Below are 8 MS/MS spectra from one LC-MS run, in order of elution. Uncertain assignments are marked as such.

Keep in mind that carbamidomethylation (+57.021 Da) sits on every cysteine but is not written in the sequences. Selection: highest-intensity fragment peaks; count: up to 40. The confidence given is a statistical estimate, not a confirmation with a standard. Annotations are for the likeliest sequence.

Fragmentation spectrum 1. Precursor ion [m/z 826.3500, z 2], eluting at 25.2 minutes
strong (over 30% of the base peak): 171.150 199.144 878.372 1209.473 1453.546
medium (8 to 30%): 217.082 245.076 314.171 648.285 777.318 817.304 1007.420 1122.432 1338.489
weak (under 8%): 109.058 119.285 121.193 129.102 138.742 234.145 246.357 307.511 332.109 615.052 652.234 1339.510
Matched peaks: 648.285 is y5 | 777.318 is y6 +E | 878.372 is y7 +T | 1007.420 is y8 +E | 1122.432 is y9 +D | 1209.473 is y10 +S | 1453.546 is y12 +DE | 199.144 is b2 +VV | 314.171 is b3 +D | 129.102 is y1-H2O | 171.150 is a2 | 217.082 is int ES | 245.076 is int DE | 332.109 is int DES
Candidate: VVDESDETEN[Deamidated]QEEK
Confidence in the match: 0.55
Other possibilities: VVDESDETENQ[Deamidated]EEK, 0.35
Source protein: WD repeat and HMG-box DNA-binding protein 1 (WDHD1, O75717)

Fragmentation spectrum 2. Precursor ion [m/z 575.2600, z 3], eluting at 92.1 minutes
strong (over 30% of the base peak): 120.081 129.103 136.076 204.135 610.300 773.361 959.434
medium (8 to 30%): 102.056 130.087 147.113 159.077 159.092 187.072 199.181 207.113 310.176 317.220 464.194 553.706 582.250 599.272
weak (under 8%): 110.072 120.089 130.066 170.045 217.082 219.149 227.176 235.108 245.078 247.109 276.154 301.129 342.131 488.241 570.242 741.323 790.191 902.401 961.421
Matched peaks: 147.113 is y1 +K | 310.176 is y2 +Y | 610.300 is y5 +GGW | 773.361 is y6 +Y | 902.401 is y7 +E | 959.434 is y8 +G | 129.103 is y1-H2O | 130.087 is y1-NH3 | 301.129 is b6-NH3^2+ | 102.056 is a1 | 159.077 is int GT | 187.072 is int GE | 207.113 is int SF-CO | 235.108 is int SF | 464.194 is int YGGW | 120.081 is immonium F | 136.076 is immonium Y | 159.092 is immonium W
Candidate: Q[Deamidated]KDGTSFGEYGGWYK
Confidence in the match: 0.65
Other possibilities: QKDGTSFGEYGGWYK with an M+1 precursor, 0.25
Source protein: Kinesin light chain 1 (KLC1, Q07866)

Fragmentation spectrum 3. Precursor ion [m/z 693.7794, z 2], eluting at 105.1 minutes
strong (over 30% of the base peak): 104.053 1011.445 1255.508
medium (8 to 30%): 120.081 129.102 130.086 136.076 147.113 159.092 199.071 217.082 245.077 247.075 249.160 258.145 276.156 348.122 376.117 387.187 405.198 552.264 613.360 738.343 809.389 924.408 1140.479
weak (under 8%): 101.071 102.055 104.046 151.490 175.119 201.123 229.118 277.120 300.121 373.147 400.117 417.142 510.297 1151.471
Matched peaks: 147.113 is y1 +K | 276.156 is y2 +E | 405.198 is y3 +E | 552.264 is y4 +F | 738.343 is y5 +W | 809.389 is y6 +A | 924.408 is y7 +D | 1011.445 is y8 +S | 1140.479 is y9 +E | 1255.508 is y10 +N[Deamidated] | 247.075 is b2 +MN[Deamidated] | 376.117 is b3 +E | 129.102 is y1-H2O | 130.086 is y1-NH3 | 258.145 is y2-H2O | 387.187 is y3-H2O | 348.122 is a3 | 199.071 is int ES-H2O | 217.082 is int ES | 245.077 is int N[Deamidated]E | 277.120 is int FE | 102.055 is immonium E | 104.053 is immonium M | 120.081 is immonium F | 159.092 is immonium W
Candidate: MN[Deamidated]ESDAWFEEK
Confidence in the match: 0.99
Source protein: Sorting nexin-2 (SNX2, O60749)

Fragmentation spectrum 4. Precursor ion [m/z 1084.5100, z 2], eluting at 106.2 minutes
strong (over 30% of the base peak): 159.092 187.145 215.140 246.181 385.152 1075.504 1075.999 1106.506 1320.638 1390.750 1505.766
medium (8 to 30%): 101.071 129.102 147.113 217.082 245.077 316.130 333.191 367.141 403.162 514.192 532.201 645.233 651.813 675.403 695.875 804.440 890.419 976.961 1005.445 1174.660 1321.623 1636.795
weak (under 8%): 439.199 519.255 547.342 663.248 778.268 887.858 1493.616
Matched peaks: 147.113 is y1 +K | 246.181 is y2 +V | 547.342 is y5 +STI | 675.403 is y6 +Q | 804.440 is y7 +E | 1174.660 is y10 +EKL | 1390.750 is y12 +SE | 695.875 is y12^2+ | 1505.766 is y13 +N[Deamidated] | 1636.795 is y14 +M | 217.082 is b2 +ES | 403.162 is b3 +W | 532.201 is b4 +E | 663.248 is b5 +M | 778.268 is b6 +N[Deamidated] | 1493.616 is b12 | 129.102 is y1-H2O | 385.152 is b3-H2O | 514.192 is b4-H2O | 645.233 is b5-H2O | 1075.504 is parent-H2O^2+ | 1075.999 is parent-NH3^2+ | 187.145 is int TI-CO | 215.140 is int TI | 316.130 is int WE | 101.071 is immonium Q | 159.092 is immonium W
Candidate: ESWEMN[Deamidated]SEEKLEQSTIVK
Confidence in the match: 0.99
Source protein: Peptidyl-prolyl cis-trans isomerase FKBP4 (FKBP4, Q02790)

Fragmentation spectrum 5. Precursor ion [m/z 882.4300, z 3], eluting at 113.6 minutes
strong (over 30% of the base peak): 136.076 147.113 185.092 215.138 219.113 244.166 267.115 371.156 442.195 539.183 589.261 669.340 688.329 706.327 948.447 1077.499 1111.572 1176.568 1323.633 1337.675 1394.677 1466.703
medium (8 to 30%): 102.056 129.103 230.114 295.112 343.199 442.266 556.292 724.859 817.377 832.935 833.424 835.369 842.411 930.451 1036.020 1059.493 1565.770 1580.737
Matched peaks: 1111.572 is y10 | 556.292 is y10^2+ | 1337.675 is y12 +PE | 669.340 is y12^2+ | 1466.703 is y13 +E | 1565.770 is y14 +V | 832.935 is y15^2+ +V | 295.112 is b2 +YM | 539.183 is b4 +ED | 724.859 is y13-H2O^2+ | 267.115 is a2 | 343.199 is int TQI | 442.266 is int VTQI | 102.056 is immonium E | 136.076 is immonium Y
Candidate: YMEDVTQIVVEPEPTAEEKPSPR with an M+1 precursor
Confidence in the match: 0.70
Other possibilities: YMEDVTQ[Deamidated]IVVEPEPTAEEKPSPR, 0.20
Source protein: Protein phosphatase 1D (PPM1D, O15297)

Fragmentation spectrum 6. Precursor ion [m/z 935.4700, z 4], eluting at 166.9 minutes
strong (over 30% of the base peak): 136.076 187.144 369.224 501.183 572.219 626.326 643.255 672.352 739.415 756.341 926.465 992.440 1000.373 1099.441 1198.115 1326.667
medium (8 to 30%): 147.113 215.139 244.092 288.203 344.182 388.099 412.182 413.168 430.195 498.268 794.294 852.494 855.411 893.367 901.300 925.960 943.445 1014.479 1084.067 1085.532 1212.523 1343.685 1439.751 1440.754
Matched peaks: 369.224 is y3 +PPR | 498.268 is y4 +E | 626.326 is y5 +Q | 739.415 is y6 +L | 852.494 is y7 +L | 1343.685 is y12 | 672.352 is y12^2+ | 1084.067 is b19^2+ | 1198.115 is b21^2+ +LD | 1326.667 is y12-NH3 | 136.076 is immonium Y
Candidate: KREDAITQQNTIQNEAVNLLDPGSSYLLQEPPR with an M+1 precursor
Confidence in the match: 0.60

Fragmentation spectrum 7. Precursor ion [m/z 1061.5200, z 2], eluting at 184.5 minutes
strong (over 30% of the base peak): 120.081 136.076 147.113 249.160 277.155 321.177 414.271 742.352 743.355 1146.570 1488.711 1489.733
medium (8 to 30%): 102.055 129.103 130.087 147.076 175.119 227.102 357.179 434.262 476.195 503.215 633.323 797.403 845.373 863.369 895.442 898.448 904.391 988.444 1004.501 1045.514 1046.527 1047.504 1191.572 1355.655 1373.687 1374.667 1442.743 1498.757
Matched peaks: 147.113 is y1 +K | 321.177 is y3 +SS | 434.262 is y4 +L | 797.403 is y7 +ESF | 898.448 is y8 +T | 1045.514 is y9 +F | 1146.570 is y10 +T | 1373.687 is y12 +NI | 1488.711 is y13 +D | 277.155 is b2 +YI | 633.323 is b5 +ENL | 129.103 is y1-H2O | 130.087 is y1-NH3 | 503.215 is b4-NH3 | 845.373 is b7-NH3 | 249.160 is a2 | 357.179 is int IEN | 102.055 is immonium E | 120.081 is immonium F | 136.076 is immonium Y | 1046.527 is y9 13C
Candidate: YIENLDNITFTESFLSSK with an M+1 precursor
Confidence in the match: 0.75
Other possibilities: YIEN[Deamidated]LDNITFTESFLSSK, 0.05; YIENLDN[Deamidated]ITFTESFLSSK, 0.05
Source protein: Zinc finger FYVE domain-containing protein 16 (ZFYVE16, Q7Z3T8)

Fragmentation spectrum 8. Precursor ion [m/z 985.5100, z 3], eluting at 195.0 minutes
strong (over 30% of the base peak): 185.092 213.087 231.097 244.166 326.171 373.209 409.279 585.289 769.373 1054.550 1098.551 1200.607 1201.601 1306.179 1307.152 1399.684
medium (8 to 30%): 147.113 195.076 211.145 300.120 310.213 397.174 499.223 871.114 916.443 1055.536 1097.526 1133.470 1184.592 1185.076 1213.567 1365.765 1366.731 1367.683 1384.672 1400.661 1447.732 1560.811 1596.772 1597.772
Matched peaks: 147.113 is y1 +K | 244.166 is y2 +P | 1365.765 is y12 | 1054.550 is y19^2+ | 1306.179 is y24^2+ | 871.114 is y24^3+ | 231.097 is b2 +ET | 213.087 is b2-H2O | 326.171 is b3-H2O | 300.120 is int PDS
Candidate: ETLPDSGFSANIEDIN[Deamidated]EADLVRPLLPK
Confidence in the match: 0.55
Other possibilities: ETLPDSGFSAN[Deamidated]IEDINEADLVRPLLPK, 0.05

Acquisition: Source species: Homo sapiens. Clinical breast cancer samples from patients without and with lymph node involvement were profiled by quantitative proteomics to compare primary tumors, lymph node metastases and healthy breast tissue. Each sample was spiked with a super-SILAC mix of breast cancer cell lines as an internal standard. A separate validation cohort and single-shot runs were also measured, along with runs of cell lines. The protein sample was treated with trypsin for digestion. MS/MS fragmentation: HCD.